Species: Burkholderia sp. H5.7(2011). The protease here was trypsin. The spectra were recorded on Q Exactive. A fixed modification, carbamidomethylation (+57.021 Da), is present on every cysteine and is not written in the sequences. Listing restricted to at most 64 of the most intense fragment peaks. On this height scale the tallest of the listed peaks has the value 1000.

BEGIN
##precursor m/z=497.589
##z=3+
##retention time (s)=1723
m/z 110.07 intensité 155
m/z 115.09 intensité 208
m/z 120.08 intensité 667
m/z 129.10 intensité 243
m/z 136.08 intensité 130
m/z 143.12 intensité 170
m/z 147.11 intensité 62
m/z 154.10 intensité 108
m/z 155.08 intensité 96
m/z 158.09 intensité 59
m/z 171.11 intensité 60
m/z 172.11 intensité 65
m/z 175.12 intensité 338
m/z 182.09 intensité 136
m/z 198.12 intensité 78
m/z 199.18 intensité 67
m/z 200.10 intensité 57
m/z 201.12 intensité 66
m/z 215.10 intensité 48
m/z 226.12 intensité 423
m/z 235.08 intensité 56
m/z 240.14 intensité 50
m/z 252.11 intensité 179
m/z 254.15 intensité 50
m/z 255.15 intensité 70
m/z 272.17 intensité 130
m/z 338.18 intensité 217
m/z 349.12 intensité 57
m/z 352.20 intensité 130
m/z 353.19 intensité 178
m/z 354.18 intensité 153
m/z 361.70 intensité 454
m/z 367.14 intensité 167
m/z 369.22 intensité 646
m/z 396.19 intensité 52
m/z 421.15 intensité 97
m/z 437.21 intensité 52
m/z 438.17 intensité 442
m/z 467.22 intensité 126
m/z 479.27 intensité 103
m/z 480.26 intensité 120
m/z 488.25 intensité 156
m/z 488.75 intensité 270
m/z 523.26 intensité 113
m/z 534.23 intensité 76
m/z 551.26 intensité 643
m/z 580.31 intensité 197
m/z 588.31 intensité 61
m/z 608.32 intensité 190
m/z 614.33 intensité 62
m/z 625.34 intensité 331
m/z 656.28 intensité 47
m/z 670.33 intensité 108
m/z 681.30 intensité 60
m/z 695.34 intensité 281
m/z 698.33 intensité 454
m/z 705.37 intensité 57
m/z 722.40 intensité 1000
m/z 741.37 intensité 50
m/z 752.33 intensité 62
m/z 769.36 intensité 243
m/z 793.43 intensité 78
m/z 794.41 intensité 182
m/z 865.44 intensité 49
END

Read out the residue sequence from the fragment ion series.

Charge 3+ and m/z 497.589 put the neutral mass of the precursor at 1489.745 Da.

For the y series, read from the C-terminus and start from water plus a proton (19.018):
y1 175.12: +156.10 = R
y2 272.17: +97.05 = P
y3 369.22: +97.05 = P
y5 625.34: +256.12 = a mass that would fit Q + Q
y6 722.40: +97.06 = P
y7 793.43: +71.03 = A
From the last y ion to the intact peptide (MH+): 697.32 = an unresolved gap

b series read N-terminus first; origin at a proton (1.007):
b2 252.11: +251.10 = possibly H + N
b3 367.14: +115.03 = D
b4 438.17: +71.03 = A
b5 551.26: +113.09 = L/I
b6 698.33: +147.07 = F
b7 769.36: +71.03 = A

The steps fix {251.10}DALFAP{256.12}PPR, where a mass stands for residues that they leave open. I and L are not distinguished.

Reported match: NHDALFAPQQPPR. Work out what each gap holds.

251.10 = NH (calculated 251.102)
256.12 = QQ (calculated 256.117)
The whole peptide comes to 1489.743 Da, against 1489.745 measured.

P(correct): 0.99
Peak labels:
imm(H): 110.07
imm(F): 120.08
y1-NH3: 158.09
y1: 175.12
int. PQ-CO: 198.12
int. PQ: 226.12
b2-NH3: 235.08
b2: 252.11
y2-NH3: 255.15
y2: 272.17
b3-H2O: 349.12
y3-NH3: 352.20
y6-NH3²⁺: 353.19
int. PQQ: 354.18
y6²⁺: 361.70
b3: 367.14
y3: 369.22
b4-NH3: 421.15
int. HDAL: 437.21
b4: 438.17
y4-H2O: 479.27
y4-NH3: 480.26
a5: 523.26
b5-NH3: 534.23
b5: 551.26
y5-NH3: 608.32
y5: 625.34
a6: 670.33
b6-NH3: 681.30
b6: 698.33
y6-NH3: 705.37
y6: 722.40
a7: 741.37
b7-NH3: 752.33
b7: 769.36
y7: 793.43